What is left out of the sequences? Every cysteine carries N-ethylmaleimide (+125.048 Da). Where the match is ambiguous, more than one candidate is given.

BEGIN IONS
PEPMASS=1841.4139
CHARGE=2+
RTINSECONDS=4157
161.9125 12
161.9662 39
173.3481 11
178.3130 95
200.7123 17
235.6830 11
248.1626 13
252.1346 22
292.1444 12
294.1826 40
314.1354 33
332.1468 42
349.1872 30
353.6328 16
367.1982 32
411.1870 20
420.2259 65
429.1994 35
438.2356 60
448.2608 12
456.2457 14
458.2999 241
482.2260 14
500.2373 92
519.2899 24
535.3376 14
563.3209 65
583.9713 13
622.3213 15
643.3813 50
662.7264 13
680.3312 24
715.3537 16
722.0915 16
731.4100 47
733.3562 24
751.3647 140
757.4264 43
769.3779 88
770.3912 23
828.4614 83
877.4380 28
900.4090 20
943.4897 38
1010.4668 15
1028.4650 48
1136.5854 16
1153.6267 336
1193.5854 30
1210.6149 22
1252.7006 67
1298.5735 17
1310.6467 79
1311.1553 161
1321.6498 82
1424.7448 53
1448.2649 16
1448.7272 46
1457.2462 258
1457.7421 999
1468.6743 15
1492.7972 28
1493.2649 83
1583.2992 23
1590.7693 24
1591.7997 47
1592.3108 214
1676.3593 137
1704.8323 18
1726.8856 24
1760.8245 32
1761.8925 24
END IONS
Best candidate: [Acetyl]-STTPAPTAPPVPGATEQSTQQPAGDVPLDANGQPLTK
Conf.: 0.90
Modified residues: acetylation on the N-terminus
Formula: C158H253N43O58
Error: -1.0 ppm
Matched intensity: 48%
Cleavages seen: 14 of 36
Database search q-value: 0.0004
Order not fixed by the main ion series: S1-T3, P6-A8, P9-V11, P12-A23, G24-D25, P27-L28, G32-Q33, P34-L35, T36-K37
Interpreted peaks:
- 248.1626: y2
- 294.1826: internal PPV
- 314.1354: b3-H2O
- 332.1468: b3
- 367.1982: internal TPAP
- 411.1870: b4-H2O
- 429.1994: b4
- 438.2356: internal PAPTA
- 448.2608: internal PPVPG
- 458.2999: y4
- 482.2260: b5-H2O
- 500.2373: b5
- 563.3209: internal PTAPPV
- 643.3813: y6
- 680.3312: b7-H2O
- 751.3647: b8-H2O
- 757.4264: y7
- 769.3779: b8
- 828.4614: y8
- 943.4897: y9
- 1153.6267: y11
- 1252.7006: y12
- 1310.6467: y26^2
- 1311.1553: y26^2 isotope
- 1424.7448: y14
- 1448.7272: y29-NH3^2
- 1457.2462: y29^2
- 1583.2992: y32-NH3^2
- 1591.7997: y32^2

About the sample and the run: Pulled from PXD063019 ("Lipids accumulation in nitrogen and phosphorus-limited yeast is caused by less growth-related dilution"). Species listed for the study: Yarrowia lipolytica and Rhodotorula toruloides. Sample details: strain: IFO0880; material: cells; method: label-free data-dependent acquisition, Orbitrap Fusion Lumos. Protease: trypsin. Fragmentation used: HCD.